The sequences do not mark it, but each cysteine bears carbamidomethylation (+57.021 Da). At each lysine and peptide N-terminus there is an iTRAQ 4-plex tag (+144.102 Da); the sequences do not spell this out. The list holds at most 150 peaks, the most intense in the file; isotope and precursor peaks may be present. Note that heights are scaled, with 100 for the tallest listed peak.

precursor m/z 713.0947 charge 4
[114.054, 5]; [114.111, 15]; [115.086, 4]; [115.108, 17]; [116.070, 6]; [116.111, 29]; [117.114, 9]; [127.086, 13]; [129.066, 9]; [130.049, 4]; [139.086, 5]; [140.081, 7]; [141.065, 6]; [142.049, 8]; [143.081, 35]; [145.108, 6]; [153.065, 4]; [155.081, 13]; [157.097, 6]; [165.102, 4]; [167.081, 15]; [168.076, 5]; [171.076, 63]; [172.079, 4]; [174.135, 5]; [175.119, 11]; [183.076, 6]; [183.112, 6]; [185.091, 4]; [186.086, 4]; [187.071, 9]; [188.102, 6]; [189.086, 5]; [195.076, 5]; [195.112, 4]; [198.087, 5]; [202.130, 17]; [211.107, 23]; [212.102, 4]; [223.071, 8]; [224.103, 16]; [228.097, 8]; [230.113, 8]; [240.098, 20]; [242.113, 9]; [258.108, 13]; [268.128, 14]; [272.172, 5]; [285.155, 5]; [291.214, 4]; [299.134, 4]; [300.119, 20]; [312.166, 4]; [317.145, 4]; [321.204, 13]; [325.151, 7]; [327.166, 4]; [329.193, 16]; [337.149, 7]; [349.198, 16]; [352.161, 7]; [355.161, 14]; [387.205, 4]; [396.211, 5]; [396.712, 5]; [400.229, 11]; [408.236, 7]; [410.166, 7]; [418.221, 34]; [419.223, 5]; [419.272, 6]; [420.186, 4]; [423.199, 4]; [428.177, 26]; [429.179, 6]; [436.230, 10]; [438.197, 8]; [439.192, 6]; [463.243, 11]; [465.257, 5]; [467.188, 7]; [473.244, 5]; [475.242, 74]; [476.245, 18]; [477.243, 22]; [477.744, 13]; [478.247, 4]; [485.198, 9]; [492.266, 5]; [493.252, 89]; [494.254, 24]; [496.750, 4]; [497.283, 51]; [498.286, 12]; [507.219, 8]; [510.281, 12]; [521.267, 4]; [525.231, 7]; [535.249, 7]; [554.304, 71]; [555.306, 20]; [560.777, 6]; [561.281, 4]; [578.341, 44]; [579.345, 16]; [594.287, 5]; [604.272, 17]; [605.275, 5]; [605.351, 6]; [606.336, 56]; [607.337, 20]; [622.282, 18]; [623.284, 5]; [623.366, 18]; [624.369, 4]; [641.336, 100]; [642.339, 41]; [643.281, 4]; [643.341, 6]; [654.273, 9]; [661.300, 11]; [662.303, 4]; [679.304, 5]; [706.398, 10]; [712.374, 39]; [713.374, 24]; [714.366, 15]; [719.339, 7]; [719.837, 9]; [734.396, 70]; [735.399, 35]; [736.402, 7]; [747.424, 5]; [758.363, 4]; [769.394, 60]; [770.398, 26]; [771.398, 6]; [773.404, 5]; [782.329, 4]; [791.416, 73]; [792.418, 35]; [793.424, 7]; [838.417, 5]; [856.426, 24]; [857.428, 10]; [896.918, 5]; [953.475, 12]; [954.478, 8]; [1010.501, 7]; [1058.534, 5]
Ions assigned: 175.119 [y1], 272.172 [y2], 329.193 [y3], 165.102 [y3(2+)], 400.229 [y4], 497.283 [y5], 554.304 [y6], 641.336 [y7], 769.394 [y9], 856.426 [y10], 953.475 [y11], 477.243 [y11(2+)], 1010.501 [y12], 719.339 [y16(2+)], 202.130 [b1], 349.198 [b2], 436.230 [b3], 493.252 [b4], 606.336 [b5], 734.396 [b6], 791.416 [b7], 1058.534 [b10], 312.166 [y3-17], 838.417 [y10-18], 496.750 [y12-18(2+)], 560.777 [y13-18(2+)], 418.221 [b3-18], 475.242 [b4-18], 773.404 [b7-18], 174.135 [a1], 321.204 [a2], 408.236 [a3], 465.257 [a4], 578.341 [a5], 706.398 [a6], 127.086 [int. GP-28], 129.066 [int. GA], 143.081 [int. P(ox)G-28], 155.081 [int. GP], 157.097 [int. PS-28], 167.081 [int. PS-18], 171.076 [int. P(ox)G], 183.112 [int. PP(ox)-28], 185.091 [int. PS], 186.086 [int. QG], 187.071 [int. GE], 211.107 [int. PP(ox)], 224.103 [int. GPS-18], 230.113 [int. EQ-28], 240.098 [int. EQ-18], 242.113 [int. GPS], 258.108 [int. EQ], 268.128 [int. GPP(ox)], 299.134 [int. GPSG], 300.119 [int. P(ox)GE], 325.151 [int. GPP(ox)G], 355.161 [int. PP(ox)GS], 428.177 [int. P(ox)GEQ], 438.197 [int. P(ox)GPP(ox)G], 485.198 [int. P(ox)GEQG], 525.231 [int. P(ox)GPP(ox)GS], 535.249 [int. PP(ox)GPP(ox)G], 145.108 [intact tag], 114.111 [reporter ion], 115.108 [reporter ion], 116.111 [reporter ion], 117.114 [reporter ion], 172.079 [int. P(ox)G M+1], 419.223 [b3-18 M+1], 429.179 [int. P(ox)GEQ M+1], 476.245 [b4-18 M+1], 477.744 [y11(2+) M+1], 478.247 [y11(2+) M+2], 494.254 [b4 M+1], 498.286 [y5 M+1], 555.306 [y6 M+1], 561.281 [y13-18(2+) M+1], 579.345 [a5 M+1], 607.337 [b5 M+1], 642.339 [y7 M+1], 643.341 [y7 M+2], 719.837 [y16(2+) M+1], 735.399 [b6 M+1], 736.402 [b6 M+2], 770.398 [y9 M+1], 771.398 [y9 M+2], 792.418 [b7 M+1], 793.424 [b7 M+2], 857.428 [y10 M+1], 954.478 [y11 M+1]
Match: GFSGLQGPP(ox)GPP(ox)GSP(ox)GEQGPSGASGPAGPR
Est. probability: 65%
Lower-ranked matches: none
Observed mass: 2848.350 Da

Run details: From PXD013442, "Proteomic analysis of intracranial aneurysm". The sample material stems from Homo sapiens. Experimental condition: material: brain vessel tissue; groups in itraq mix: control and three intracranial aneurysm subgroups (pooled). Digestion was done with trypsin. Spectra from LTQ Orbitrap, fragmentation method HCD.